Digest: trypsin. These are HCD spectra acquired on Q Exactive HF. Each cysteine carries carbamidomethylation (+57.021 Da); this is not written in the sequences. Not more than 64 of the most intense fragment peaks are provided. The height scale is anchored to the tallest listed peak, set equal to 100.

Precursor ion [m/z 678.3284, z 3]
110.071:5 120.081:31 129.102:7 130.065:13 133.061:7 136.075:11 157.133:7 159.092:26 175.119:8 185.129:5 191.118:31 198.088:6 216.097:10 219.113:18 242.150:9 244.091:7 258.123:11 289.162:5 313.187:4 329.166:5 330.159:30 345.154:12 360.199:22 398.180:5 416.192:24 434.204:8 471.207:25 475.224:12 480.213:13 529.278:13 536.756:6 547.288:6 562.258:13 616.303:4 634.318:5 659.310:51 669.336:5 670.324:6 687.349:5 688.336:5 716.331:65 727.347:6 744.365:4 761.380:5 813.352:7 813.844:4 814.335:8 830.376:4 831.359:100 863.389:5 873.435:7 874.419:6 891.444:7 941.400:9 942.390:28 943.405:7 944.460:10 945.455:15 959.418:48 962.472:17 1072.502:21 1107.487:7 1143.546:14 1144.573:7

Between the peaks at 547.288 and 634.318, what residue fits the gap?
The spacing comes out at 87.030. That corresponds to serine (S), residue mass 87.032.

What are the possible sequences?
1) AFNTLSAWALQNGPSDANR - strong

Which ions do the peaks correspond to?
ion	m/z
y1	175.119
y2	289.162
y3	360.199
y4	475.224
y5	562.258
y6	659.310
y6^2	330.159
y7	716.331
y8	830.376
b2	219.113
b4	434.204
b5	547.288
b6	634.318
b8	891.444
b9	962.472
y8-NH3	813.352
y9-NH3	941.400
y9-NH3^2	471.207
b4-H2O	416.192
b5-H2O	529.278
b6-H2O	616.303
b7-H2O	687.349
b7-NH3	688.336
b9-H2O	944.460
b9-NH3	945.455
a2	191.118
AL-CO internal	157.133
AL internal	185.129
NT-H2O internal	198.088
NT internal	216.097
LQ internal	242.150
AW internal	258.123
ALQ internal	313.187
SAW internal	345.154
imm F	120.081
imm W	159.092

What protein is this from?
Putative metalloreductase STEAP4 (SMAX5B_011760, A0A2U9AYC5), residues 161 to 179; the same sequence is also encoded elsewhere (other genes: 1).

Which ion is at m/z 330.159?
The peak at m/z 330.159 is y6^2: the last 6 residues (PSDANR), charge 2+.